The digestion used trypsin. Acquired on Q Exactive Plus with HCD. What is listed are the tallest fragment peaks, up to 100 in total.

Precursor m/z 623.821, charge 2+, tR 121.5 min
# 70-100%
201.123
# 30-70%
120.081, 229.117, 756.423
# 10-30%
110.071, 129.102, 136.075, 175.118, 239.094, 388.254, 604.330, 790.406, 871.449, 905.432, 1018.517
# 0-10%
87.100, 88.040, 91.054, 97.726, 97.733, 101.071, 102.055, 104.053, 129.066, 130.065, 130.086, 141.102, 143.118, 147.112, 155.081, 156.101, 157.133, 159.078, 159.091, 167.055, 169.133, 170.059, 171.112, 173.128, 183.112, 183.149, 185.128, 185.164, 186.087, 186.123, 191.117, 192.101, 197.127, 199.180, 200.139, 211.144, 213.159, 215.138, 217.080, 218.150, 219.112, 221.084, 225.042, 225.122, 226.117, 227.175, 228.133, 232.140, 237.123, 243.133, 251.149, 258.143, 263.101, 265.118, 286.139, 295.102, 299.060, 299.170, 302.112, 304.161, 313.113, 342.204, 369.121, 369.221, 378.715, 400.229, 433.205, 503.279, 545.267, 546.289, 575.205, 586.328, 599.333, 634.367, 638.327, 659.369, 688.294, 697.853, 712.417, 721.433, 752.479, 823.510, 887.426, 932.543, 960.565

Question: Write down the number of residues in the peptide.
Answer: A total of 11 residues.

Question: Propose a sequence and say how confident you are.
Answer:
1. DLIDWTDGIAK	confident, 99%

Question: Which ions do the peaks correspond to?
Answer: a2 at 201.123; b2 at 229.117; y8 at 905.432; y1-18 at 129.102; y9 at 1018.517; y7 at 790.406; y4 at 388.254; y6 at 604.330; y1 at 147.112; imm W at 159.091; y1-17 at 130.086; y5 at 503.279; y2 at 218.150; int. DGI at 286.139; y8-18 at 887.426; y2-18 at 200.139; a1 at 88.040; b3 at 342.204

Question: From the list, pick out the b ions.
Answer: b2 and b3.

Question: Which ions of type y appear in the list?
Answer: y1, y2, y4, y5, y6, y7, y8 and y9.

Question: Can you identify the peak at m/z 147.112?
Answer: The peak at m/z 147.112 is assigned to y1, which represents the last residue (K), charge 1+.

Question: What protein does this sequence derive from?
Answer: Rab5 GDP/GTP exchange factor (Rabgef1, Q9JM13), residues 437 to 447.